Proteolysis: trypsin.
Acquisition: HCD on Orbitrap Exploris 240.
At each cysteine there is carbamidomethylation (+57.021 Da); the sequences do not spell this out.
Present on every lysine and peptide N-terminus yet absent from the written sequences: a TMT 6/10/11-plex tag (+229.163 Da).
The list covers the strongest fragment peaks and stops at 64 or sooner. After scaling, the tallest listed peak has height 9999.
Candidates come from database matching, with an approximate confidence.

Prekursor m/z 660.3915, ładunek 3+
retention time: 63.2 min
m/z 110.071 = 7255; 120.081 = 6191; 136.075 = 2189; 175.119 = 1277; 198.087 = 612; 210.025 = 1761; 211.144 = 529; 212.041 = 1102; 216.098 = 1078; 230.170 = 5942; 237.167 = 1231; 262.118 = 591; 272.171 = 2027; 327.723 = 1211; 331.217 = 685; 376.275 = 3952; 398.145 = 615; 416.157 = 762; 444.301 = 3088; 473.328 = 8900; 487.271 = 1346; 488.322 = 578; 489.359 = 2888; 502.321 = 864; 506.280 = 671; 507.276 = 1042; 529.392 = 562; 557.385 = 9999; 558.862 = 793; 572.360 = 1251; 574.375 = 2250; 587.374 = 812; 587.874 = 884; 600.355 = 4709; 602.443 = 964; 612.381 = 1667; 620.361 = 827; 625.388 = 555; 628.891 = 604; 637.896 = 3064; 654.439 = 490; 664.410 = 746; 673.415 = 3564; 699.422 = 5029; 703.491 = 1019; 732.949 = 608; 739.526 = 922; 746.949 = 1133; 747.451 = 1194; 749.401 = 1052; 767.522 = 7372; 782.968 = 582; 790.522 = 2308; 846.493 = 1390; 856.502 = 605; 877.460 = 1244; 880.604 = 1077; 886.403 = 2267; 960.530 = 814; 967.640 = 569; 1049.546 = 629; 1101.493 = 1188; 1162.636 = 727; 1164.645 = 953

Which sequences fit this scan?
AEGIVFNTQSTIKL (high, 99%)

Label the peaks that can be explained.
120.081 [F immonium], 230.170 [tag ion], 487.271 [b3], 489.359 [y2], 572.360 [a4], 600.355 [b4], 602.443 [y3], 699.422 [b5], 703.491 [y4], 746.949 [y11++], 747.451 [y11++ iso1], 790.522 [y5], 846.493 [b6], 960.530 [b7]

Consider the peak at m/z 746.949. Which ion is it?
You are looking at y11++ at m/z 746.949, which corresponds to the last 11 residues (IVFNTQSTIKL), charge 2+.

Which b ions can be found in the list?
b3, b4, b5, b6 and b7.